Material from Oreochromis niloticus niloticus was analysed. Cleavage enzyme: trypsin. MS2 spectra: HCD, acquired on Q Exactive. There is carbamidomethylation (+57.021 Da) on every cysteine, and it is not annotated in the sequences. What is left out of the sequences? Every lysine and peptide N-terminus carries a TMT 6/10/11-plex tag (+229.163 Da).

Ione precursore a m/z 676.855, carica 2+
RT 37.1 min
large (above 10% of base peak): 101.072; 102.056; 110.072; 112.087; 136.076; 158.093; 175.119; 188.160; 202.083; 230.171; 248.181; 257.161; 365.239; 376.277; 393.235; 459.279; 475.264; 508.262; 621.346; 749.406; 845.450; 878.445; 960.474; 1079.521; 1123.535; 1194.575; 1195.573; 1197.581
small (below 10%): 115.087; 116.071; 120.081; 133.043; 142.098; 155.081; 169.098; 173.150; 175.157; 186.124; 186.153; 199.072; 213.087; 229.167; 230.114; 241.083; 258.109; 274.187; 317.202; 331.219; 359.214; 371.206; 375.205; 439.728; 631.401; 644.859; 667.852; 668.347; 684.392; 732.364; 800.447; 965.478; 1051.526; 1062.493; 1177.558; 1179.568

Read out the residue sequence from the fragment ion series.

The precursor ion (m/z 676.855, charge 2+) has a neutral mass of 1351.695 Da.

y ions read from the C-terminal end; the starting point is water plus a proton (19.018):
y1 175.119: +156.101 = R
y2 274.187: +99.068 = V
y4 475.264: +201.077 = perhaps N + S (order unknown)
y6 732.364: +257.100 = perhaps A + W, or C(+57.02) + P, or E + Q (order unknown)
y7 845.450: +113.086 = L/I
y8 960.474: +115.024 = D
MH+ minus the last y ion: 392.23 = Y with the terminal +229.16

Starting from a proton (1.007), the b series reads from the N-terminus:
b1 393.235: +392.228 = Y with the terminal +229.16
b2 508.262: +115.027 = D
b3 621.346: +113.084 = L/I
b4 749.406: +128.060 = Q
b5 878.445: +129.039 = E
b6 965.478: +87.033 = S
b7 1079.521: +114.043 = N
The gap from the last b ion to the whole peptide (MH+, less water) is 255.17, which corresponds to perhaps R + V (order unknown)

The peptide assignment is YDLQESNVR, for which the calculated mass is 1351.693 Da. Caveat: nothing in these steps tells L from I.

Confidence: 99%
Ions assigned: 175.119 (y1), 274.187 (y2), 475.264 (y4), 732.364 (y6), 845.450 (y7), 960.474 (y8), 393.235 (b1), 508.262 (b2), 621.346 (b3), 749.406 (b4), 878.445 (b5), 965.478 (b6), 1079.521 (b7), 158.093 (y1-NH3), 257.161 (y2-NH3), 371.206 (y3-NH3), 1062.493 (b7-NH3), 365.239 (a1), 1051.526 (a7), 667.852 (prec-H2O++), 668.347 (prec-NH3++), 202.083 (SN internal), 230.114 (QE-CO internal), 258.109 (QE internal), 101.072 (Imm-Q), 102.056 (Imm-E), 112.087 (Imm-R-NH3), 136.076 (Imm-Y), 230.171 (intact tag)